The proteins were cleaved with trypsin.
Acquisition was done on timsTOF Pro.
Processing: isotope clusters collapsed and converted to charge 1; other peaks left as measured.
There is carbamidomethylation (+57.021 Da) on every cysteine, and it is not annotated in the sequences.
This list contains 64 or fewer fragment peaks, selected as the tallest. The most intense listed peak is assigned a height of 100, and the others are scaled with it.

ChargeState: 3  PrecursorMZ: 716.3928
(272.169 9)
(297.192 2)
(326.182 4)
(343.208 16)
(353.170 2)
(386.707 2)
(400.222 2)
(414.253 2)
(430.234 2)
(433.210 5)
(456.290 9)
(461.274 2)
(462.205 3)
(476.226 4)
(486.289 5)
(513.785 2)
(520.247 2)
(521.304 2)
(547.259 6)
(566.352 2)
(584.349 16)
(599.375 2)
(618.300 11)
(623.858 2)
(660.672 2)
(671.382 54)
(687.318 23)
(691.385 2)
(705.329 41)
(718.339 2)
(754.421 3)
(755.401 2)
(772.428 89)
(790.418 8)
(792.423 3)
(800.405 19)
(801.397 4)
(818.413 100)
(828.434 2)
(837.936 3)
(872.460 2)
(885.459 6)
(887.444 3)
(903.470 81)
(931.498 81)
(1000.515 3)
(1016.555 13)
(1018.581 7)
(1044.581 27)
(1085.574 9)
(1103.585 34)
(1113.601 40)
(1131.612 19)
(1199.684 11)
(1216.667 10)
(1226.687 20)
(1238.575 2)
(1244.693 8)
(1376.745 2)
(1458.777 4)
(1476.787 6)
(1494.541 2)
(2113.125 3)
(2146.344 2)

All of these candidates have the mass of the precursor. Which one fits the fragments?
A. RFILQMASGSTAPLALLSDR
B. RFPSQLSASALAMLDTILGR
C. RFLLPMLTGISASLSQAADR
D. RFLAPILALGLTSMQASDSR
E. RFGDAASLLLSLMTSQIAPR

RFGDAASLLLSLMTSQIAPR, candidate E. How many b and y ions does each candidate match? 0 for A, 0 for B, 0 for C, 0 for D and 21 for E.

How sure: 99%
What each peak is: y_2 = 272.169; y_3-NH3 = 326.182; y_3 = 343.208; b_7++ = 353.170; internal SLMT = 433.210; y_4 = 456.290; b_4 = 476.226; b_10-H2O++ = 513.785; b_5 = 547.259; y_5 = 584.349; b_6 = 618.300; y_6 = 671.382; b_7-H2O = 687.318; b_7 = 705.329; y_7-H2O = 754.421; y_7-NH3 = 755.401; y_7 = 772.428; a_8 = 790.418; b_8-H2O = 800.405; b_8 = 818.413; y_8-H2O = 885.459; y_8 = 903.470; b_9 = 931.498; y_9 = 1016.555; b_10 = 1044.581; y_10-H2O = 1085.574; y_10 = 1103.585; b_11-H2O = 1113.601; b_11 = 1131.612; y_11 = 1216.667; b_12-H2O = 1226.687; b_12 = 1244.693; b_14-H2O = 1458.777; b_14 = 1476.787